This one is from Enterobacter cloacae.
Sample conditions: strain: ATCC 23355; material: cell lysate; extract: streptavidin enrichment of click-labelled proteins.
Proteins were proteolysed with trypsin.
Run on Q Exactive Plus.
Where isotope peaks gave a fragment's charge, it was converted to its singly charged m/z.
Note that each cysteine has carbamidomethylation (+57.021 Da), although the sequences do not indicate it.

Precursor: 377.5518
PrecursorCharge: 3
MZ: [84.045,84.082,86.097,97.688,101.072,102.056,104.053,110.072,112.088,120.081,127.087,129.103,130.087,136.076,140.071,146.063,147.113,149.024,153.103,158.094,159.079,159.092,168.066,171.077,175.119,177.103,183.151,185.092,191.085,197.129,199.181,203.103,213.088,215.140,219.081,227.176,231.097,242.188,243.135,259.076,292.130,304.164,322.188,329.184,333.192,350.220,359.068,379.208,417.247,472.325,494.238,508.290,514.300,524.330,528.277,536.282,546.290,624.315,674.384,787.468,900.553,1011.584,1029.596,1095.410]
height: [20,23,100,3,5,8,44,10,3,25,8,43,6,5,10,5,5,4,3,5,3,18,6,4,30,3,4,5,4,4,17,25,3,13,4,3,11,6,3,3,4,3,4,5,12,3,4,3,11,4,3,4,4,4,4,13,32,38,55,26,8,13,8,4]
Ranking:
- TELLKELER (prob. 0.99)
Modified residues: none | Formula: C49H87N13O17 | Monoisotopic mass: 1129.6343 Da | Error: -0.6 ppm | Matched intensity: 56% | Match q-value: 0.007 | Precursor neutral mass: 1129.634 Da
Labelled peaks: 84.05 [imm E-H2O] | 84.08 [imm K-NH3] | 86.10 [imm L/I] | 102.06 [imm E] | 112.09 [imm R-NH3] | 158.09 [y1-NH3] | 175.12 [y1] | 199.18 [int. LL-CO] | 203.10 [a2] | 213.09 [b2-H2O] | 215.14 [int. EL-CO] | 227.18 [int. LL] | 231.10 [b2] | 242.19 [int. LK] | 243.14 [int. EL] | 304.16 [y2] | 329.18 [y5-NH3++] | 417.25 [y3] | 528.28 [y4-H2O] | 546.29 [y4] | 674.38 [y5] | 787.47 [y6] | 900.55 [y7] | 1011.58 [y8-H2O] | 1029.60 [y8]